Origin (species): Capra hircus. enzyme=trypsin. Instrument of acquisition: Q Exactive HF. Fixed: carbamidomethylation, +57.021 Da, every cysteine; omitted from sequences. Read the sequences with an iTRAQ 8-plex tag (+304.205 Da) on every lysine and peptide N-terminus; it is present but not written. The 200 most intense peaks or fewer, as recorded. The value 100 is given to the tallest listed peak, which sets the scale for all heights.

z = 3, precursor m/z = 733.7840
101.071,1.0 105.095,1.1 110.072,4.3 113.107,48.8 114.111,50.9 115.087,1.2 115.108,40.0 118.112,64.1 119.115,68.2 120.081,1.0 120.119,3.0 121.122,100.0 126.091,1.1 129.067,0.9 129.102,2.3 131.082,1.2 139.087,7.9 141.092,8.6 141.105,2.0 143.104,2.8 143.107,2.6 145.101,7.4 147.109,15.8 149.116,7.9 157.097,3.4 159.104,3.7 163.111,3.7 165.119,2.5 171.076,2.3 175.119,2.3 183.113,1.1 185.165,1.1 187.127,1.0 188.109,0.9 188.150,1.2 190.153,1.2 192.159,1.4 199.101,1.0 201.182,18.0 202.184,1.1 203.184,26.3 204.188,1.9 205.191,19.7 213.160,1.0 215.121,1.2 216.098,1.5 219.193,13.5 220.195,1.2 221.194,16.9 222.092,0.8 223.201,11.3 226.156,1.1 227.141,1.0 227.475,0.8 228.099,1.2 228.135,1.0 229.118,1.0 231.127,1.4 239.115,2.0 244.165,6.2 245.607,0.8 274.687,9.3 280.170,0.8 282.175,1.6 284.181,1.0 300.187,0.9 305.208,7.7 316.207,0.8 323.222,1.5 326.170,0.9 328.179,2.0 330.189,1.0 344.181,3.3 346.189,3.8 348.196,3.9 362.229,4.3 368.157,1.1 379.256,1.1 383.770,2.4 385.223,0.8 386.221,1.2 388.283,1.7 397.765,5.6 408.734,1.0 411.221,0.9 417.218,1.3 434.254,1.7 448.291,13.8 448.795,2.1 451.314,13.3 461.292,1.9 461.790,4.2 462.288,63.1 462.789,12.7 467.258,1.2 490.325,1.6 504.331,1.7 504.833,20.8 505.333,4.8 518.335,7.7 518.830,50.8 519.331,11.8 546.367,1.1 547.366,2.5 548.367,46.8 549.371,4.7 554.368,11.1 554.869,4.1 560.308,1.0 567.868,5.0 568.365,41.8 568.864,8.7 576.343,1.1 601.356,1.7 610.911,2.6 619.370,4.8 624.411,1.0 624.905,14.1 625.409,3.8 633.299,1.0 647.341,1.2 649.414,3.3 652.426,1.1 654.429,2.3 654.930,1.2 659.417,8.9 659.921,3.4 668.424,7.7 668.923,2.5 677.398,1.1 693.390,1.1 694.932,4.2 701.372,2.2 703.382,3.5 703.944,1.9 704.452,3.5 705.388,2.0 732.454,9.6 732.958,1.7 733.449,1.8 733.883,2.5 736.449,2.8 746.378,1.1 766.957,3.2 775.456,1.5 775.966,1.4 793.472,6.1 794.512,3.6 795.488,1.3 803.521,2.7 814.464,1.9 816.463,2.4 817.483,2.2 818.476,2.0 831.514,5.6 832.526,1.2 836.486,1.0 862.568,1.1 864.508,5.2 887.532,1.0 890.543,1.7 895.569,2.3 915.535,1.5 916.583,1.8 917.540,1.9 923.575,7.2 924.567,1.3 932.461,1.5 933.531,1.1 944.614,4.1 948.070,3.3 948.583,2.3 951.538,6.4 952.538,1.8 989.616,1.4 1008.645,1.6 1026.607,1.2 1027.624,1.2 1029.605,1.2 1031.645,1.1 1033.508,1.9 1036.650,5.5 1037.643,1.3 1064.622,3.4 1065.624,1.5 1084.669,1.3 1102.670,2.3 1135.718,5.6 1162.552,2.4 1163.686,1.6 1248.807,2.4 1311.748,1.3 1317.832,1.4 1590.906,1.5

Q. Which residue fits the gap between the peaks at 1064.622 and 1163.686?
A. They sit 99.064 apart, and that matches valine (V) (residue mass 99.068).

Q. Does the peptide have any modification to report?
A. No modifications to list.

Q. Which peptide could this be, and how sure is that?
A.
1) GKEIVLSAGSTPK (confidence 99%)

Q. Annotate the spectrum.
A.
reporter ion: 113.107
reporter ion: 114.111
reporter ion: 115.108
reporter ion: 118.112
reporter ion: 119.115
reporter ion: 120.119
reporter ion: 121.122
int IV-CO: 185.165
int IV: 213.160
int SAG: 216.098
y(2) 2+: 274.687
int VLS: 300.187
y(3)-H2O 2+: 316.207
b(1): 362.229
b(2) 2+: 397.765
y(1): 451.314
b(3) 2+: 462.288
b(3) 2+ isotope: 462.789
y(7)-H2O 2+: 467.258
b(4) 2+: 518.830
b(4) 2+ isotope: 519.331
y(2): 548.367
y(2) isotope: 549.371
b(5) 2+: 568.365
b(5) 2+ isotope: 568.864
b(6) 2+: 624.905
b(6) 2+ isotope: 625.409
y(3): 649.414
b(7)-H2O 2+: 659.417
b(7)-H2O 2+ isotope: 659.921
b(7) 2+: 668.424
b(7) 2+ isotope: 668.923
b(8)-H2O 2+: 694.932
b(8) 2+: 703.944
y(4): 736.449
b(10)-H2O 2+: 766.957
y(5)-H2O: 775.456
y(5): 793.472
b(11)-H2O 2+: 817.483
y(6): 864.508
a(3): 895.569
b(3): 923.575
y(7)-H2O: 933.531
y(7): 951.538
y(7) isotope: 952.538
b(4): 1036.650
y(8): 1064.622
y(8) isotope: 1065.624
b(5): 1135.718
y(9): 1163.686
b(6): 1248.807
b(7)-H2O: 1317.832

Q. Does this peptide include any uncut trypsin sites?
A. 1: after K2.